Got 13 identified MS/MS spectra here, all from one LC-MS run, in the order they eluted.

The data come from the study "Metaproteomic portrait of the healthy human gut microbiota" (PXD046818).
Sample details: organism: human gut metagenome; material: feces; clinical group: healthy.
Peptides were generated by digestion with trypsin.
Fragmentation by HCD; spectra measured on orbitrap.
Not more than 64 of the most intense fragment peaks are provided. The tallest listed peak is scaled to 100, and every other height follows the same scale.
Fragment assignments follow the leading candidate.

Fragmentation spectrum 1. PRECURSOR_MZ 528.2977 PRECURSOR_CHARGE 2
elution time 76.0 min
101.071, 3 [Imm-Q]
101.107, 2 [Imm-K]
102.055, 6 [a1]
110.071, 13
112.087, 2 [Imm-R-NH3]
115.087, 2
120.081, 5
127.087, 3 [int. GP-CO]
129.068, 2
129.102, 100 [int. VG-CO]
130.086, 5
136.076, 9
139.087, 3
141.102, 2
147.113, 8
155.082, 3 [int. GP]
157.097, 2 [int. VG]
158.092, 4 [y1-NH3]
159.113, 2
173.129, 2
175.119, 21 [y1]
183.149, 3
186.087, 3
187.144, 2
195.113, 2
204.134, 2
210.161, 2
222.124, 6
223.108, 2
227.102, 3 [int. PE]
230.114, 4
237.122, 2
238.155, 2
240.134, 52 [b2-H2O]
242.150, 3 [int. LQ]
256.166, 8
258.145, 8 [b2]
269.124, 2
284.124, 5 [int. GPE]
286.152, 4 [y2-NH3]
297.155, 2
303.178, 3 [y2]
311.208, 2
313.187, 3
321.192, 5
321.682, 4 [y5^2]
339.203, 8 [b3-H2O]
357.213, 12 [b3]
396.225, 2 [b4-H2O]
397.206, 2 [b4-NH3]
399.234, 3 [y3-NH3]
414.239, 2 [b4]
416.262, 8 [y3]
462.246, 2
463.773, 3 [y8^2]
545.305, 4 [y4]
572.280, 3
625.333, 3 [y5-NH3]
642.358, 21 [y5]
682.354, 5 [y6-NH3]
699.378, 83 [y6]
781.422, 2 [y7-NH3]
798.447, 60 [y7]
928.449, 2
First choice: EKVGPELQR 99%
Bond coverage: 8 of 8; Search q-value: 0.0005; Measured neutral mass: 1054.581 Da

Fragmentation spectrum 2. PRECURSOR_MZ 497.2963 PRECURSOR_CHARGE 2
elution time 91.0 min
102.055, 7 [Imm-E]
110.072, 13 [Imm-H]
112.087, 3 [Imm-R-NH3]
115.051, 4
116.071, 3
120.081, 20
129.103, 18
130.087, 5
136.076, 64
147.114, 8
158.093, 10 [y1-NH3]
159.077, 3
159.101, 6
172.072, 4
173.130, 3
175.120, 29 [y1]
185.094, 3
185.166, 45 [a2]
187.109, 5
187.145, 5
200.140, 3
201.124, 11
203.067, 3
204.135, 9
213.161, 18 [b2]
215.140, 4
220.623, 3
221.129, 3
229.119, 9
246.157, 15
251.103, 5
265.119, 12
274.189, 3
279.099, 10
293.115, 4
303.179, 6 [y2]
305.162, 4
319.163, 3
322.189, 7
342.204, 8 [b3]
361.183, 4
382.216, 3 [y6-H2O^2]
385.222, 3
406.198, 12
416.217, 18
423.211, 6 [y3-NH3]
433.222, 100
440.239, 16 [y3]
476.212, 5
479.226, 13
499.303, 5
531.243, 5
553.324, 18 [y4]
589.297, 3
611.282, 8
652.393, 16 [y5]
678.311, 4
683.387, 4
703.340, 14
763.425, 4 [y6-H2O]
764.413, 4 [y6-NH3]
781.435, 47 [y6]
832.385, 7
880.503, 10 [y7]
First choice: LVEVIHQR 99%
Bond coverage: 7 of 7; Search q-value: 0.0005; Measured neutral mass: 992.578 Da

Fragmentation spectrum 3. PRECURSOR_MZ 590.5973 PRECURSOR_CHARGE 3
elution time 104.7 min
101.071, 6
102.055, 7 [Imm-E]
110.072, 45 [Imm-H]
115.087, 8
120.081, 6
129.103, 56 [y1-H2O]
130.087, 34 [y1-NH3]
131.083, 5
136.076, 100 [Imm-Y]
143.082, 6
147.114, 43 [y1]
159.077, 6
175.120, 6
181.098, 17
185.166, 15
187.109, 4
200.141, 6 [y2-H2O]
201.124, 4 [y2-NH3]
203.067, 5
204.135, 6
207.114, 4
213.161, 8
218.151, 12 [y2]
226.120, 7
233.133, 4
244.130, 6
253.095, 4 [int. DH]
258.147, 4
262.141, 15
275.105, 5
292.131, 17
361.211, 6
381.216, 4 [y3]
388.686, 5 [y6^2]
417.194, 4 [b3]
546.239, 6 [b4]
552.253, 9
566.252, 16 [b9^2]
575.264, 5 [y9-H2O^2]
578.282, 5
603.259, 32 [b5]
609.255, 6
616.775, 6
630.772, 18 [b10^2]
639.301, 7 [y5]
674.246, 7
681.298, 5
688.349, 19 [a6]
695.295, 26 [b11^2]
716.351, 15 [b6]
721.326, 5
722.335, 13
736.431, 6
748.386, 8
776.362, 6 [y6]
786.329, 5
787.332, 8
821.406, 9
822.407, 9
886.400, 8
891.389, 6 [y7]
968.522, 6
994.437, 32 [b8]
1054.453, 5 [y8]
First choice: RMEEGIYDHEEYAK 99%
Bond coverage: 11 of 13; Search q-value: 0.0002; Measured neutral mass: 1768.770 Da

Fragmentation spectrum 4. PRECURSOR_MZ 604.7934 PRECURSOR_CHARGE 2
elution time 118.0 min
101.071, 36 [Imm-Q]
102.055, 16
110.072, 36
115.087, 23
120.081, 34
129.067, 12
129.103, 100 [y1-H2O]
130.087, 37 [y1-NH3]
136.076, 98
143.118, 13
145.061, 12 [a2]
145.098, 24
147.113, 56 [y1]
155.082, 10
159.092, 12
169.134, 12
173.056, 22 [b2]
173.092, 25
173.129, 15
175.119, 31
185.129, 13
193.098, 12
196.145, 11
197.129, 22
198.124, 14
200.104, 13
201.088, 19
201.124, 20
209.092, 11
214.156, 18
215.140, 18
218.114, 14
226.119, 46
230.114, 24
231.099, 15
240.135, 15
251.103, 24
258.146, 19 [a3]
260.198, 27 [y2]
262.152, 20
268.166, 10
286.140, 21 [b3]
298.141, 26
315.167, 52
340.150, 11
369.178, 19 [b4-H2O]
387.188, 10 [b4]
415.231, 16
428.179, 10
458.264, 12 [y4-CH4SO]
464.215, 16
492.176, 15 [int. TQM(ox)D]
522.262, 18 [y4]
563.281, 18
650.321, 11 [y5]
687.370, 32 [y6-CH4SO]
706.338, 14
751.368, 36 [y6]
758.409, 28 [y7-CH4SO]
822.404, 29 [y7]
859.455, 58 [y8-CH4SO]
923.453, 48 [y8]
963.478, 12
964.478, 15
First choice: DGITATQM(ox)DIK 99%
Bond coverage: 8 of 10; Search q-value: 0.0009; Measured neutral mass: 1207.572 Da

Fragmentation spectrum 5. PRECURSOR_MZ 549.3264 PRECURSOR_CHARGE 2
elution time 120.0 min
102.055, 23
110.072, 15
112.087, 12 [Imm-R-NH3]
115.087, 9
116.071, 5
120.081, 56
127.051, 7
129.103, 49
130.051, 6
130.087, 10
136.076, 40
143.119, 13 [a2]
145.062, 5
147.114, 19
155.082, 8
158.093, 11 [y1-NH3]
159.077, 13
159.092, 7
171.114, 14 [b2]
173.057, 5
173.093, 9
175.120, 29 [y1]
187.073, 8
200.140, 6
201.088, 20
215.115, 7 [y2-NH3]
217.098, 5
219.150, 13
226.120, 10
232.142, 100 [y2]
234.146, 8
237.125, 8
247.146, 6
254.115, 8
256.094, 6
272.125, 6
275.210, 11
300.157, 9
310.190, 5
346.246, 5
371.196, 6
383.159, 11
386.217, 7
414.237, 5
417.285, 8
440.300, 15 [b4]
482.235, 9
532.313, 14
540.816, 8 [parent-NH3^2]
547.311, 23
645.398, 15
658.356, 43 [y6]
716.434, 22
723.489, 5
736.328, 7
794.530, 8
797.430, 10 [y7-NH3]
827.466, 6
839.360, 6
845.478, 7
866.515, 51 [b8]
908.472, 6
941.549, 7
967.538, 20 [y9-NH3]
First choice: IGIRPTIDGR 90%
Bond coverage: 4 of 9; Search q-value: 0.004; Measured neutral mass: 1096.638 Da

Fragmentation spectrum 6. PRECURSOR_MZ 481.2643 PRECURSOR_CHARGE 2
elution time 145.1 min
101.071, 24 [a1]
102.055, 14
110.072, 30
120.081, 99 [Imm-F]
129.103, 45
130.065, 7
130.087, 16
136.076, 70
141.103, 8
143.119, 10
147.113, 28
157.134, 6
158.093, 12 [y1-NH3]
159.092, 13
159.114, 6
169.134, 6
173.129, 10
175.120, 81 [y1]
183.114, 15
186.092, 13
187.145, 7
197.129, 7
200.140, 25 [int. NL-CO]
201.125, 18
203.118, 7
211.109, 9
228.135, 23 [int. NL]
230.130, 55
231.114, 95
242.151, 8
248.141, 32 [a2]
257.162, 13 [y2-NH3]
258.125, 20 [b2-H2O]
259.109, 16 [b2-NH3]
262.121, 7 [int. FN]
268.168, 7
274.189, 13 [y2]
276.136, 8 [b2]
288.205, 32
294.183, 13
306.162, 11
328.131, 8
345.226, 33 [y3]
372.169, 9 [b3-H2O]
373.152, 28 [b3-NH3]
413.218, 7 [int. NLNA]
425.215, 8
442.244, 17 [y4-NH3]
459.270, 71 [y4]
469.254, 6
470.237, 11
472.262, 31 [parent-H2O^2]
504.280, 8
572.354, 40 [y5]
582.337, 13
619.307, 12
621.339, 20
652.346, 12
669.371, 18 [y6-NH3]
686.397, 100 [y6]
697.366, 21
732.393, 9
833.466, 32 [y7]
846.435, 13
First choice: QFNLNAVR 99%
Bond coverage: 7 of 7; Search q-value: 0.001; Measured neutral mass: 960.514 Da

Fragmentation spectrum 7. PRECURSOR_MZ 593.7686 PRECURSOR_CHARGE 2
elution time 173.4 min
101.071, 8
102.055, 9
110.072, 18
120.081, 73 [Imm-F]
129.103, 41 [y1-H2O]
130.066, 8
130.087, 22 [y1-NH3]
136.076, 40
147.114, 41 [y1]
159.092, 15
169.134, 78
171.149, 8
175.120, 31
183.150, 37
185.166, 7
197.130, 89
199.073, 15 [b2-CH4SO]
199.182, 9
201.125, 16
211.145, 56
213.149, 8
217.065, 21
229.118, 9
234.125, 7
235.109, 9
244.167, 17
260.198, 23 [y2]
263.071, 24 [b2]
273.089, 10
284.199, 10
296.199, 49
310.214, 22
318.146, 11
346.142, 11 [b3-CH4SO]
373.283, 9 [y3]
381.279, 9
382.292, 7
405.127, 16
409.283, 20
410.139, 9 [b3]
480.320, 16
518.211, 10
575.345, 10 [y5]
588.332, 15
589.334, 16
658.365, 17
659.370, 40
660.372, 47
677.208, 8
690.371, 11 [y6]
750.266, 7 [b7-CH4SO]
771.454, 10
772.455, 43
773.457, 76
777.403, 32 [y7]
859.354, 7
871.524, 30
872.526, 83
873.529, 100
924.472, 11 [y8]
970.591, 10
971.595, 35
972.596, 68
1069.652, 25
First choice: M(ox)DFSDSDLLK 99%
Bond coverage: 7 of 9; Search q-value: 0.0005; Measured neutral mass: 1185.523 Da

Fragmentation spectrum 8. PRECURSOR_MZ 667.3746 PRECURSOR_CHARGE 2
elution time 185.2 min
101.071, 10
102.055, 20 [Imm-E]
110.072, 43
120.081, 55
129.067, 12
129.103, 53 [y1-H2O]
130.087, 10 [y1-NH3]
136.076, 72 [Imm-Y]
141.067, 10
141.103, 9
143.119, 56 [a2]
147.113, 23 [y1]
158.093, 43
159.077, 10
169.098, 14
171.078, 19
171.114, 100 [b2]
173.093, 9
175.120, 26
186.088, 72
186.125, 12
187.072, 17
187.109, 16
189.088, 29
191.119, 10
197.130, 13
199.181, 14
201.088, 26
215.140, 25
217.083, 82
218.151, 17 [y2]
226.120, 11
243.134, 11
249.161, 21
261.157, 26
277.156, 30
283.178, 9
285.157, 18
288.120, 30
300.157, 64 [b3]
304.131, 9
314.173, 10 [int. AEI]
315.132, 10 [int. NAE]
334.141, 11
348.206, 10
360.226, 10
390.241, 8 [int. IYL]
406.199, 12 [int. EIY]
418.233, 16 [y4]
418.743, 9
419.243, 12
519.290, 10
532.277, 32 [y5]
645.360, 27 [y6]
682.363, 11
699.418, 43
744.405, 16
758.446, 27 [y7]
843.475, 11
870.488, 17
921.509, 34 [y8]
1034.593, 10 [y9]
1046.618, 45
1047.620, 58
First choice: VAEIYLINAEAK 99%
Bond coverage: 9 of 11; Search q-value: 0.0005; Measured neutral mass: 1332.735 Da

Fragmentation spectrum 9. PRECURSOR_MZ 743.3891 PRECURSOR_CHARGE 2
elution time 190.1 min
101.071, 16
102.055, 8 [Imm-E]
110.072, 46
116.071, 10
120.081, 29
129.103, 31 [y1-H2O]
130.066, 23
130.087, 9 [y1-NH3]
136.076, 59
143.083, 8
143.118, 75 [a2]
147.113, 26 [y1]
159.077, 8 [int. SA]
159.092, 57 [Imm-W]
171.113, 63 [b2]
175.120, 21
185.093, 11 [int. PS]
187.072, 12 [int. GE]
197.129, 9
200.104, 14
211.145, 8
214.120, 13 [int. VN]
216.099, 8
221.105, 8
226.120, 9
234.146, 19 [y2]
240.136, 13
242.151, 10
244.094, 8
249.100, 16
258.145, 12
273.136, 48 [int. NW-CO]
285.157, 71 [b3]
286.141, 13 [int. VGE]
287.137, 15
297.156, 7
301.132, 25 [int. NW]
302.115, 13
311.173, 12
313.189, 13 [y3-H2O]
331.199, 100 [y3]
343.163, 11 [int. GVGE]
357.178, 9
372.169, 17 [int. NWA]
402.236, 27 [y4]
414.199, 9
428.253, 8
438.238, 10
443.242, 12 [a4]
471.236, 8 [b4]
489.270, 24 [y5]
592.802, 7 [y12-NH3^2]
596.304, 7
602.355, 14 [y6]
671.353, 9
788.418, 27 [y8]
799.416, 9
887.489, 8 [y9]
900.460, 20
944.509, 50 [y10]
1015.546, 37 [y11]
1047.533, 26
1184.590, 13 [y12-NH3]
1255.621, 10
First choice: AVNWAGVGELSAPSK 99%
Bond coverage: 12 of 14; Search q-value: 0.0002; Measured neutral mass: 1484.764 Da

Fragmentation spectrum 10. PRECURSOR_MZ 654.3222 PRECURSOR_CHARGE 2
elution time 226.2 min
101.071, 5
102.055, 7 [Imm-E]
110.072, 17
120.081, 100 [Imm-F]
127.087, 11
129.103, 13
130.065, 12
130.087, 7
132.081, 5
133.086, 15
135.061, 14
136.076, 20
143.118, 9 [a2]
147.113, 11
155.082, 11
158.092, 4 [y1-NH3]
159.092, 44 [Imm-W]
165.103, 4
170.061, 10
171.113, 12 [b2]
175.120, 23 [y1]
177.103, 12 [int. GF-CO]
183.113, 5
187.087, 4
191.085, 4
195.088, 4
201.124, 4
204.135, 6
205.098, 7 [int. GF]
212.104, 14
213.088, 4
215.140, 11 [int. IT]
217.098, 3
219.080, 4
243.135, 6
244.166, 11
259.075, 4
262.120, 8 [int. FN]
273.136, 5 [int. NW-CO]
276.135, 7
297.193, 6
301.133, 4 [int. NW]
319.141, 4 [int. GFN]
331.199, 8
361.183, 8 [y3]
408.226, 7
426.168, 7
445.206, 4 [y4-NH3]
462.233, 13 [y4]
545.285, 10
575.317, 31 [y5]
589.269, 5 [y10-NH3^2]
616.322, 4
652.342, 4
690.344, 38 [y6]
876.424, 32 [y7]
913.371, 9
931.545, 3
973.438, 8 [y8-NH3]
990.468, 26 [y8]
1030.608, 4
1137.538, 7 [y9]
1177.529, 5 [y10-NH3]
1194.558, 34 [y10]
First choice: IGFNWDITGER 99%
Bond coverage: 9 of 10; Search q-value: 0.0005; Measured neutral mass: 1306.630 Da

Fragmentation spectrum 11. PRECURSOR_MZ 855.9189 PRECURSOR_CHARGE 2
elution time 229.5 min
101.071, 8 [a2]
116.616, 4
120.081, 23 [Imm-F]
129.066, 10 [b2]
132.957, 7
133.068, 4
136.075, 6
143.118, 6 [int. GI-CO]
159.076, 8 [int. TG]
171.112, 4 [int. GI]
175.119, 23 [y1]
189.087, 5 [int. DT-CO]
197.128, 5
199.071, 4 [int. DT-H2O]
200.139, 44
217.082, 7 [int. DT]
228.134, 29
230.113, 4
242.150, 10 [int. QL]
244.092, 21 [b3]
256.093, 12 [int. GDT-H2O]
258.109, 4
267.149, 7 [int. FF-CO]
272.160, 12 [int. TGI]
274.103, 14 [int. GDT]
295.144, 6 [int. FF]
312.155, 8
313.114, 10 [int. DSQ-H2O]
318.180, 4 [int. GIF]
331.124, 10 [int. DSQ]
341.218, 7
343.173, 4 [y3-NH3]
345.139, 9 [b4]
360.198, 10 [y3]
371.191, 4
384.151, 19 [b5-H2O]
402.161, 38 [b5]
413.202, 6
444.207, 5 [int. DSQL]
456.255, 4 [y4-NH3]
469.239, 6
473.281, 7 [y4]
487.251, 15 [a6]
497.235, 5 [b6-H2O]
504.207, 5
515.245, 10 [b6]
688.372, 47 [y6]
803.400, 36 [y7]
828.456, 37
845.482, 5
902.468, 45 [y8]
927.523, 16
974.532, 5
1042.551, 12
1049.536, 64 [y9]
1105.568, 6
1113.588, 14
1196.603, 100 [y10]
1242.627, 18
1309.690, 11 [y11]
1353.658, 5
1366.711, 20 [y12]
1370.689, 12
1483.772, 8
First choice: AGDTGIFFVDSQLGQR 90%
Bond coverage: 12 of 15; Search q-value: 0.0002; Measured neutral mass: 1709.823 Da

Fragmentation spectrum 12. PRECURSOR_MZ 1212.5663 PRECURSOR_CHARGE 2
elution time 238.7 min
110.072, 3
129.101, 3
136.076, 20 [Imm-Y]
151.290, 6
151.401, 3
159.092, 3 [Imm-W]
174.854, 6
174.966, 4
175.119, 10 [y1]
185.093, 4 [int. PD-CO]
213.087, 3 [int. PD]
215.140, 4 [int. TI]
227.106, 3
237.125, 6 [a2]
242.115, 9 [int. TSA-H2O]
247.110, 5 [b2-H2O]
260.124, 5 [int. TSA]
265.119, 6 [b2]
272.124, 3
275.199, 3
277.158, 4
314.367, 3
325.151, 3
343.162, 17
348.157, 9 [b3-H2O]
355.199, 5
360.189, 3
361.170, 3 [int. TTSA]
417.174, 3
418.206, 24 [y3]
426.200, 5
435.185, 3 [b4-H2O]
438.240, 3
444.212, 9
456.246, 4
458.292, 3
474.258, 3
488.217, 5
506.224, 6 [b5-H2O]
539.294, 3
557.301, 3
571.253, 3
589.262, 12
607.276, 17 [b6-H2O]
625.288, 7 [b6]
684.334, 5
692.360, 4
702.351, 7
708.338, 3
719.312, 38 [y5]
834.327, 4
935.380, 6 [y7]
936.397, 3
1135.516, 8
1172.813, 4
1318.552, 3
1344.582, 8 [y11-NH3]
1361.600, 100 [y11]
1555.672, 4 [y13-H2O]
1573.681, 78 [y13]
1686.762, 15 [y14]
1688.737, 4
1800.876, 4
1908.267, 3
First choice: YTTSATIIPDPETVTDWDNER 99%
Bond coverage: 9 of 20; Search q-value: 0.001; Measured neutral mass: 2423.118 Da

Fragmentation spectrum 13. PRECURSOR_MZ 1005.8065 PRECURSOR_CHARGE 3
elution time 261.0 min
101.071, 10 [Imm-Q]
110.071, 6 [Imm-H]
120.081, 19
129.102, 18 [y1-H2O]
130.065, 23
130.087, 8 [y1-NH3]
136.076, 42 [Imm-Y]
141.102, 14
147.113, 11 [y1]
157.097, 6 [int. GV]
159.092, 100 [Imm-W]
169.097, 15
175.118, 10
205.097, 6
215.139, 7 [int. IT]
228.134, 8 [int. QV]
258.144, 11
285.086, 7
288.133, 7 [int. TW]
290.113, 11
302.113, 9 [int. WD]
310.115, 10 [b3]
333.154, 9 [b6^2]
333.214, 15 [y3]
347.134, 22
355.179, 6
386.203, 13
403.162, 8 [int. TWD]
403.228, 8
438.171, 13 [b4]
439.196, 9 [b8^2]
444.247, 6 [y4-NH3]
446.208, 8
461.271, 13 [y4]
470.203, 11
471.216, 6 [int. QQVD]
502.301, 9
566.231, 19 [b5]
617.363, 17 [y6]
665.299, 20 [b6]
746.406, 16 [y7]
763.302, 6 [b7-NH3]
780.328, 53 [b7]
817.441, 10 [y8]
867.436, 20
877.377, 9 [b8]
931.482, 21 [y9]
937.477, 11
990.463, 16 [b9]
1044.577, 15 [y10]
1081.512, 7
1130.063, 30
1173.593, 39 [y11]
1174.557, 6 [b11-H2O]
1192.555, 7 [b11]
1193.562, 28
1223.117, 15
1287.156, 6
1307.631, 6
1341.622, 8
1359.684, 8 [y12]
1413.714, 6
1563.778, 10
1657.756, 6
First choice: DGHQQVDPITTWDYWEINAEGVQSVK 99%
Bond coverage: 18 of 25; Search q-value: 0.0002; Measured neutral mass: 3014.398 Da